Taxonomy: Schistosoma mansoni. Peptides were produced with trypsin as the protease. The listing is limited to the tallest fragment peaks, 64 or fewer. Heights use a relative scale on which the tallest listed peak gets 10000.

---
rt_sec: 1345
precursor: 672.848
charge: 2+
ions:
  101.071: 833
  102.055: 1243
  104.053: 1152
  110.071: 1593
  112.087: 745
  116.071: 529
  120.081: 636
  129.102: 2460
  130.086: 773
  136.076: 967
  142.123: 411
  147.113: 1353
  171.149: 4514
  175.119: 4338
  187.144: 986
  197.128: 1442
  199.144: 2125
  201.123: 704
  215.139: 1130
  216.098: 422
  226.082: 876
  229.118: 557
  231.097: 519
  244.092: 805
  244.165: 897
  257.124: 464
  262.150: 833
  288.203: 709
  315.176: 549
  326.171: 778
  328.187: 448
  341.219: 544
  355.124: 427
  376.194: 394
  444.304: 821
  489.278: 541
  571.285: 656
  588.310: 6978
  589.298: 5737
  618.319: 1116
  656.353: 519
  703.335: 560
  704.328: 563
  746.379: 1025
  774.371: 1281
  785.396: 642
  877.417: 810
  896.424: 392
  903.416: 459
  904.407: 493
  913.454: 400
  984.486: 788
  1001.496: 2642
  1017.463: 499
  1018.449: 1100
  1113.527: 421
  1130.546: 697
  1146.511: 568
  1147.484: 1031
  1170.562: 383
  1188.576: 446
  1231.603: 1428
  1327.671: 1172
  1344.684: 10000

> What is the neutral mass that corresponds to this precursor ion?
It comes to 1343.681 Da, via (m/z − 1.00728) × 2.

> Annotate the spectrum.
y1 (175.12), y3 (444.30), y9 (1130.55), y10 (1231.60), b2 (215.14), b10 (1170.56), y5-NH3 (656.35), y5-H2O++ (328.19), y6-NH3 (785.40), y7-NH3 (913.45), y8-NH3 (984.49), y9-NH3 (1113.53), b2-H2O (197.13), b3-H2O (326.17), a2 (187.14), precursor (1344.68), immonium Q (101.07), immonium E (102.06), immonium R-NH3 (112.09)

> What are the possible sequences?
LTEAQENDLRR (very high, 98%)

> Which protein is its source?
Fructose-bisphosphate aldolase (P53442), residues 8 to 18.

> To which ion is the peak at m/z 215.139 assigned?
The signal at m/z 215.139 corresponds to b2, namely the first 2 residues (LT), charge 1+.